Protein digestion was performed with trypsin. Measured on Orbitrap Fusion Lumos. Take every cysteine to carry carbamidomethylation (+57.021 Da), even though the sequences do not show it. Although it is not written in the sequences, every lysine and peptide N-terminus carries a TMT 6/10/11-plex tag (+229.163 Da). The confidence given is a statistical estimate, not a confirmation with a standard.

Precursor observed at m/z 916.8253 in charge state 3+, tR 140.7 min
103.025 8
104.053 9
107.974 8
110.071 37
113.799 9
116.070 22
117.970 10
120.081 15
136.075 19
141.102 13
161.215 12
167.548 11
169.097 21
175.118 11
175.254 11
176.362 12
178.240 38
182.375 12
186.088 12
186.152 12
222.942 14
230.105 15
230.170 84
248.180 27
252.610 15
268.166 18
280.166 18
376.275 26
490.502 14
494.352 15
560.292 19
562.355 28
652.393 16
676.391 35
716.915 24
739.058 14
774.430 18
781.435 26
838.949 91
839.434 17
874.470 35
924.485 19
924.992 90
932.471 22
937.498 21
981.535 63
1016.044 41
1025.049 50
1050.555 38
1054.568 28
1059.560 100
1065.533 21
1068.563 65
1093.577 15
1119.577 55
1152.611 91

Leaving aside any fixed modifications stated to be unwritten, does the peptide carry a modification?
None.

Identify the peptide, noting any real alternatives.
TITSQWKEEDATLSSPAVVMP, near certain, 99%

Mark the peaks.
mz,ion
116.070,y1
652.393,b7++
716.915,b8++
781.435,b9++
838.949,b10++
874.470,b11++
924.992,b12++
981.535,b13++
1025.049,b14++
1068.563,b15++
1152.611,b17++
1054.568,y11-H2O
1016.044,b14-H2O++
1059.560,b15-H2O++
141.102,internal PA-CO
169.097,internal PA
268.166,internal PAV
104.053,imm. M
230.170,tag ion

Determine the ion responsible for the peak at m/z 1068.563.
m/z: 1068.563 | Ion: b15++ | Description: the first 15 residues (TITSQWKEEDATLSS), charge 2+

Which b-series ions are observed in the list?
b7, b8, b9, b10, b11, b12, b13, b14, b15 and b17.

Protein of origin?
methylmalonate-semialdehyde dehydrogenase (CoA acylating) (ALDH6A1, A0ABI8AAA9), residues 546 to 566.